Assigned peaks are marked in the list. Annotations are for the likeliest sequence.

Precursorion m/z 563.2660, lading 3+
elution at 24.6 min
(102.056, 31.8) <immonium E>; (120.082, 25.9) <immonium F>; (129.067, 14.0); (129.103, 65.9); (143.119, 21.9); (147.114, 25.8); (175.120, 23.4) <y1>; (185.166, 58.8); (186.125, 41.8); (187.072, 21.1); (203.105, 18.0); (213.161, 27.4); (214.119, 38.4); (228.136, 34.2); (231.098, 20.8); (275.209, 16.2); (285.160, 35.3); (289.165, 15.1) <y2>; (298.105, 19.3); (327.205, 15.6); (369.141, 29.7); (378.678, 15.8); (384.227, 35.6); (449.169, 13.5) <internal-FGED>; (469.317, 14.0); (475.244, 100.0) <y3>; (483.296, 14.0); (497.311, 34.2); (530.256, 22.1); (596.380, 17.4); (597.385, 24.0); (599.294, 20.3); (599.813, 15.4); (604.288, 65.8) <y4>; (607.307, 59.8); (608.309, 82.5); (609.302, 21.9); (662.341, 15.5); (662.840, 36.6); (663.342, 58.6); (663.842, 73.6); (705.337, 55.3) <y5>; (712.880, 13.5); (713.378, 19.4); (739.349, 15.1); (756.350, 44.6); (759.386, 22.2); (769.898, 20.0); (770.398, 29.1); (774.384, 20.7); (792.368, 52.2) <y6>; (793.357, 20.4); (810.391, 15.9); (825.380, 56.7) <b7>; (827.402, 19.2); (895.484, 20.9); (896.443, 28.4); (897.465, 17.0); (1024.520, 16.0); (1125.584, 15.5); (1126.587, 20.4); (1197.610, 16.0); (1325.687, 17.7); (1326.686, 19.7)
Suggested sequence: KTFFGEDASTEWNR, 0.99
Modifications: none; Molecular formula: C75H106N20O25; Calculated monoisotopic mass: 1686.7638 Da; Explained intensity: 23%; Bond coverage: 7 of 13; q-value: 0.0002; Measured neutral mass: 1686.776 Da

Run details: The sample: material: cells; genotype: wild type; treatment: electron donor: ethanol; dose: 20 mM; medium: sulfate basal medium with cobalt and vitamin B12; time: mid-exponential phase. For digestion, trypsin was used. Recorded with HCD fragmentation (instrument: Orbitrap Exploris 480).